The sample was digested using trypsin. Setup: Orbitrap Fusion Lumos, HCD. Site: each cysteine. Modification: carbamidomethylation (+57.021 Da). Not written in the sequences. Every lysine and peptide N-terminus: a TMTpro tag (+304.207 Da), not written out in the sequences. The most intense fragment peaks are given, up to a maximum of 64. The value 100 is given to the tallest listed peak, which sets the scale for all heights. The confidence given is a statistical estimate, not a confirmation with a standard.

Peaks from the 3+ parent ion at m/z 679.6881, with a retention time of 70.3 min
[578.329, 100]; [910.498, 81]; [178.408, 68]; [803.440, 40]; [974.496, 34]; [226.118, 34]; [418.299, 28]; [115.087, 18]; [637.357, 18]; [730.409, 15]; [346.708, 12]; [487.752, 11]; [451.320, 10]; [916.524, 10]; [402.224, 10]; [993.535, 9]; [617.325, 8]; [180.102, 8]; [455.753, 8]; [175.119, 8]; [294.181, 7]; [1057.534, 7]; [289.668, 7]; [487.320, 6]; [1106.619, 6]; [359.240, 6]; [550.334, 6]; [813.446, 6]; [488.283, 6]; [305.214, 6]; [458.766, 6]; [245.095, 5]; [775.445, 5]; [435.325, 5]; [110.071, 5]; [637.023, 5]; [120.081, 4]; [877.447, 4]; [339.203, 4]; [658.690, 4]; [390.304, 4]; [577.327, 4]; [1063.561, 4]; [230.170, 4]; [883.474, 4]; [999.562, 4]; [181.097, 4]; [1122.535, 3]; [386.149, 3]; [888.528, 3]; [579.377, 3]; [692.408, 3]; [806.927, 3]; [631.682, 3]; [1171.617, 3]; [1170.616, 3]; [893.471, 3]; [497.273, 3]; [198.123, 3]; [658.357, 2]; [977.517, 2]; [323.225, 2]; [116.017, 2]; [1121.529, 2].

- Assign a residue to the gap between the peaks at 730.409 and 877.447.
  Gap of 147.038 observed, consistent with residue mass 147.035 for methionine (M) with oxidation.

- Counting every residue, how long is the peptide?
  Residues: 14.

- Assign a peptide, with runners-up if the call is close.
  LCPQLM(ox)PM(ox)LEEALR (confident)

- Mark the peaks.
  175.12 y1; 198.12 PQ-CO internal; 226.12 PQ internal; 245.10 M(ox)P internal; 305.21 whole tag; 339.20 PQL internal; 359.24 y3; 386.15 CPQ internal; 390.30 a1; 418.30 b1; 455.75 y8-CH4SO²⁺; 487.75 y8²⁺; 488.28 y4; 550.33 a2; 578.33 b2; 617.33 y5; 658.36 precursor-CH4SO³⁺; 658.69 precursor-CH4SO³⁺+i; 730.41 y6; 775.45 a4; 803.44 b4; 813.45 y7-CH4SO; 877.45 y7; 888.53 a5; 910.50 y8-CH4SO; 916.52 b5; 974.50 y8; 999.56 b6-CH4SO; 1057.53 y9-CH4SO; 1063.56 b6; 1121.53 y9; 1170.62 y10-CH4SO; 1171.62 y10-CH4SO+i

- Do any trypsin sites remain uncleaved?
  No, none.

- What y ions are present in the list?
  y1, y3, y4, y5, y6, y7, y8 and y9.

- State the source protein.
  Importin-4 (IPO4, Q8TEX9), residues 349 to 362.